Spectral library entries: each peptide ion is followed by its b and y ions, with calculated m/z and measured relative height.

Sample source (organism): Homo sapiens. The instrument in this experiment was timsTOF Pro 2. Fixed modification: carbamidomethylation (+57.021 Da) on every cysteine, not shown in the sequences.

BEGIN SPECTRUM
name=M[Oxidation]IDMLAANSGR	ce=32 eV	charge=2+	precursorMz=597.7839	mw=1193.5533
Peak|m/z|intensidade|atribuição
1|376.154|4443|b3
2|504.252|5678|y5
3|507.194|5307|b4
4|575.290|5307|y6
5|688.374|1357|y7
6|934.441|9999|y9
7|1047.525|1605|y10
END SPECTRUM

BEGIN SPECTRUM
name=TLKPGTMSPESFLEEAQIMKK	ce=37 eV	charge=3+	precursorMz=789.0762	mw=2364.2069
Peak|m/z|intensidade|atribuição
1|488.760|9384|y8^2+
2|519.332|3691|y4
3|598.356|6923|b6
4|647.391|9999|y5
5|718.428|1846|y6
6|816.428|3383|b8
7|847.471|1692|y7
8|976.513|2307|y8
9|1011.997|3076|y18^2+
10|1042.524|3691|b10
11|1089.597|3537|y9
12|1636.825|3691|y14
END SPECTRUM

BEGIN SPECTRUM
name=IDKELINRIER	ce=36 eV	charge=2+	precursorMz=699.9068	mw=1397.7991
Peak|m/z|intensidade|atribuição
1|304.162|5205|y2
2|357.213|2245|b3
3|417.246|9184|y3
4|486.256|9999|b4
5|599.340|4897|b5
6|687.390|3571|y5
7|712.424|7450|b6
8|800.474|1327|y6
9|982.568|1327|b8
10|1042.600|1020|y8
11|1095.652|1020|b9
12|1224.695|4184|b10
END SPECTRUM

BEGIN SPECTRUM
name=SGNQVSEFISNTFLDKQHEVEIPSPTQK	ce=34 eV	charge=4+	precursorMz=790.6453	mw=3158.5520
Peak|m/z|intensidade|atribuição
1|259.104|5170|b3
2|329.182|1982|y6^2+
3|387.162|9999|b4
4|473.272|1982|y4
5|486.231|1723|b5
6|657.357|5688|y6
7|760.907|1120|y13^2+
8|770.441|1810|y7
9|899.483|2413|y8
10|998.552|1120|y9
11|1056.042|948|y18^2+
12|1099.558|7240|y19^2+
13|1127.594|5517|y10
14|1156.100|3794|y20^2+
15|1264.653|948|y11
16|1300.635|2585|b23^2+
END SPECTRUM

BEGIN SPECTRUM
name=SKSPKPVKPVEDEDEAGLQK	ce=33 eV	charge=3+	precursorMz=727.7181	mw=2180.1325
Peak|m/z|intensidade|atribuição
1|445.277|3610|y4
2|516.314|3193|y5
3|528.314|8612|b5
4|616.786|6113|y11^2+
5|645.357|9721|y6
6|646.864|1666|b12^2+
7|665.312|4167|y12^2+
8|768.899|5414|b14^2+
9|778.894|9164|y14^2+
10|868.939|3610|b16^2+
11|889.426|1528|y8
12|897.449|1389|b17^2+
13|939.994|9999|y17^2+
14|953.991|3471|b18^2+
15|1004.453|5693|y9
16|1018.021|3193|b19^2+
17|1133.496|1666|y10
18|1232.564|3889|y11
19|1329.617|1666|y12
END SPECTRUM

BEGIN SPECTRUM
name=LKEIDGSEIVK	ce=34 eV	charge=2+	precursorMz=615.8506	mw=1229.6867
Peak|m/z|intensidade|atribuição
1|242.186|4841|b2
2|359.265|2697|y3
3|371.229|2142|b3
4|484.313|2221|b4
5|488.308|1666|y4
6|575.340|1031|y5
7|599.340|2301|b5
8|632.361|4206|y6
9|747.388|9999|y7
10|860.472|3174|y8
11|872.436|952|b8
12|985.520|3413|b9
13|989.515|5395|y9
14|1117.610|4365|y10
END SPECTRUM